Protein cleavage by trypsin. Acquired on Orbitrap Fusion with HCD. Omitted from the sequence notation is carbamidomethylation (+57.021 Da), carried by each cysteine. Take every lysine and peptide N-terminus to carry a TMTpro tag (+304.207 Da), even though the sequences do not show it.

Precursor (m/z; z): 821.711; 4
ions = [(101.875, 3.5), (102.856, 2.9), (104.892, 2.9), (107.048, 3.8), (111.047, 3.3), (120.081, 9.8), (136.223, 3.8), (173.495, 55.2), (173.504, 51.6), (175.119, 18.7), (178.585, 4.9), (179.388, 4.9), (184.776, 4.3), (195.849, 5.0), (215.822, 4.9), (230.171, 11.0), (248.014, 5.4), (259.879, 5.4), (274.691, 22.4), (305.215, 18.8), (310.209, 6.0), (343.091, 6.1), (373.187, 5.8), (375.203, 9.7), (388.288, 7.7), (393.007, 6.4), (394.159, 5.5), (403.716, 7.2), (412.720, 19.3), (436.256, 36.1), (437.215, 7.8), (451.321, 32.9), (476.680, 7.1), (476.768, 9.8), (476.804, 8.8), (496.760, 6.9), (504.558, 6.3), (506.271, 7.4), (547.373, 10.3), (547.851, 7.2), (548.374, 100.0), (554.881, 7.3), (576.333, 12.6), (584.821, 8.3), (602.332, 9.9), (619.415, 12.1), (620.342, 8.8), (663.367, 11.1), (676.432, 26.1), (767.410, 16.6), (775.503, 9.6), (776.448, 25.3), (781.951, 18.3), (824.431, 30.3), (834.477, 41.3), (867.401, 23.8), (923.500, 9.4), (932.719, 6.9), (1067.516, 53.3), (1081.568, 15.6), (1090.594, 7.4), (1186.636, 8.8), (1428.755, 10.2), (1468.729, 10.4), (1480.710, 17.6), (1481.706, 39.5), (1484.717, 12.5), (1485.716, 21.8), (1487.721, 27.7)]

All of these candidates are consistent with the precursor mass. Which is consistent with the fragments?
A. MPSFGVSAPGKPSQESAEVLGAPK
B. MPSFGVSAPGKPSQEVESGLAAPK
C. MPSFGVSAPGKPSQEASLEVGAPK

MPSFGVSAPGKPSQEASLEVGAPK, choice C.

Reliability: 99%
Peak assignments:
m/z 120.081: immonium F
m/z 274.691: y2^2+
m/z 305.215: tag ion
m/z 310.209: y3^2+
m/z 436.256: b1
m/z 451.321: y1
m/z 548.374: y2
m/z 602.332: b3-18
m/z 619.415: y3
m/z 620.342: b3
m/z 676.432: y4
m/z 767.410: b4
m/z 775.503: y5
m/z 824.431: b5
m/z 834.477: b11^2+
m/z 923.500: b6
m/z 1081.568: b8
m/z 1090.594: b16^2+